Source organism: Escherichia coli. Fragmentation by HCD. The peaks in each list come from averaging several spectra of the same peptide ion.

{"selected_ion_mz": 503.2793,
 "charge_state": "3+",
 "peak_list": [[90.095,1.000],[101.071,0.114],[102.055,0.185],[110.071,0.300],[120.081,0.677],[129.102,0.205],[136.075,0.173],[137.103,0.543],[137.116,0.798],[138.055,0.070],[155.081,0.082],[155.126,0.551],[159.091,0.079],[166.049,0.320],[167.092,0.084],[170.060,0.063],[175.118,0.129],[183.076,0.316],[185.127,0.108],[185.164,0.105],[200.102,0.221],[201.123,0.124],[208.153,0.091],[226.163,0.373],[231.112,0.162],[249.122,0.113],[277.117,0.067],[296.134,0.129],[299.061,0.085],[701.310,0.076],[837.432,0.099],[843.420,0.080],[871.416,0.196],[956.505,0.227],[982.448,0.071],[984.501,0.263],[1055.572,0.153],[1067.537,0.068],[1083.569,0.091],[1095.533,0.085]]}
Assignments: imm. Q 101.071, imm. E 102.055, imm. F 120.081, y1-H2O+ 137.116, y1+ 155.126, b2-NH3+ 183.076, b2+ 200.102, y2-H2O+ 208.153, y2+ 226.163, b8-NH3+ 982.448
Hits:
  AQFEEER[Label:13C(6)15N(4)]VALVAK[Label:13C(6)15N(2)] (confidence 0.90)
Intensity explained: 39%; Backbone bonds with an ion: 3 of 12; From protein: Elongation factor Ts (tsf, P0A6P1); Residues: 113-125; Protein's organism: Escherichia coli